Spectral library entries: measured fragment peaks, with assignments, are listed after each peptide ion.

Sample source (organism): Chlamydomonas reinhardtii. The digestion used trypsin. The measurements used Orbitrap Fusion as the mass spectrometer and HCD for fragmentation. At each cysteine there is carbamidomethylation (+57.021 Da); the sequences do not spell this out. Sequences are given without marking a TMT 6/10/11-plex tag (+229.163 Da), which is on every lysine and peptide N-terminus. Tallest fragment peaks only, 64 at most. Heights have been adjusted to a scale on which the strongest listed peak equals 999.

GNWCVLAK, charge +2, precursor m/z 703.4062
> 138.962;33
> 139.073;28
> 173.150;37
> 173.474;90
> 175.844;20
> 186.153;29
> 230.171;334 intact tag
> 287.192;87 b1
> 304.218;22
> 373.239;50 a2
> 376.276;280 y1
> 386.295;20
> 401.235;169 b2
> 414.295;28
> 415.290;22
> 447.314;267 y2
> 544.367;65
> 559.318;126 a3
> 560.400;270 y3
> 587.316;145 b3
> 614.406;20
> 621.343;56
> 656.337;27
> 657.899;52
> 659.468;155 y4
> 670.876;22
> 671.374;24
> 680.901;24
> 681.416;28
> 694.398;106 precursor-H2O(2+)
> 694.894;314 precursor-NH3(2+)
> 719.348;75 a4
> 744.408;28
> 746.347;18
> 747.347;285 b4
> 755.402;21
> 762.480;19
> 792.483;21
> 818.414;102
> 819.503;239 y5
> 842.441;21
> 845.413;27
> 846.415;327 b5
> 857.489;46
> 862.520;35
> 893.530;54
> 931.504;41 a6
> 959.500;295 b6
> 992.601;49
> 1005.575;123 y6
> 1030.538;227 b7
> 1048.545;78
> 1073.625;19
> 1095.592;18
> 1119.617;74 y7
> 1159.654;23
> 1176.643;185
> 1231.658;43
> 1232.682;31
> 1233.668;88
> 1234.652;35
> 1247.603;47
> 1248.677;486
> 1250.691;999
Confidence: 0.99